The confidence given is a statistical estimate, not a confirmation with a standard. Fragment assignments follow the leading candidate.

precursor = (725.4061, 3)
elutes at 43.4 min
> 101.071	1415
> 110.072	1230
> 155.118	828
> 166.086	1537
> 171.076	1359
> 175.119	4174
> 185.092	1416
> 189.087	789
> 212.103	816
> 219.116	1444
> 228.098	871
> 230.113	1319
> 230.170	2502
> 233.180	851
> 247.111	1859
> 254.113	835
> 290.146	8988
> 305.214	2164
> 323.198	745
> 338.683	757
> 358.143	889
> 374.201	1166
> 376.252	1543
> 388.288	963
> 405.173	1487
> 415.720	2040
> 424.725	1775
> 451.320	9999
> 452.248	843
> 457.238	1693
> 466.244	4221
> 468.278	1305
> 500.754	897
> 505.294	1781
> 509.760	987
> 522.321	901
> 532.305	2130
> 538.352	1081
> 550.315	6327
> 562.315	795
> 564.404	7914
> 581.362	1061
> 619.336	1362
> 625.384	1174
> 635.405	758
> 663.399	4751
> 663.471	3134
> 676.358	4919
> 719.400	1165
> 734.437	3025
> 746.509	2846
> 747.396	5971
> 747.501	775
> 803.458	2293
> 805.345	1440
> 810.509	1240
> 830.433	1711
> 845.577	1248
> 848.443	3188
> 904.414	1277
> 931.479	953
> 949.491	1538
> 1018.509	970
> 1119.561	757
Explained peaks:
- 451.320: y1
- 564.404: y2
- 663.471: y3
- 810.509: y4
- 376.252: b1
- 505.294: b2
- 562.315: b3
- 619.336: b4
- 676.358: b5
- 747.396: b6
- 848.443: b7
- 949.491: b8
- 746.509: y4-CH4SO
- 845.577: y5-CH4SO
- 830.433: b7-H2O
- 931.479: b8-H2O
- 1018.509: b9-H2O
- 1119.561: b10-H2O
- 719.400: prec-H2O³⁺
- 212.103: internal GAT-H2O
- 230.113: internal GAT
- 101.071: imm(Q)
- 305.214: tag ion
Ranking:
1) [+304.2071]-AEGGGATTSTQVM[+15.9949]VIK[+304.2071] [0.99]
Modifications: a TMTpro tag on the N-terminus, oxidation on M13 and a TMTpro tag on K16
Error: +2.5 ppm
Bonds covered: 12 of 15
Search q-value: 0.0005
Organism: Homo sapiens
Neutral mass: 2173.196 Da
Order not fixed by the main ion series: S9-V12

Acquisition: The sample was prepared from Homo sapiens. Sample conditions: strain: PC3; fraction: 8. Proteolytic enzyme: trypsin. Acquired on Q Exactive with HCD.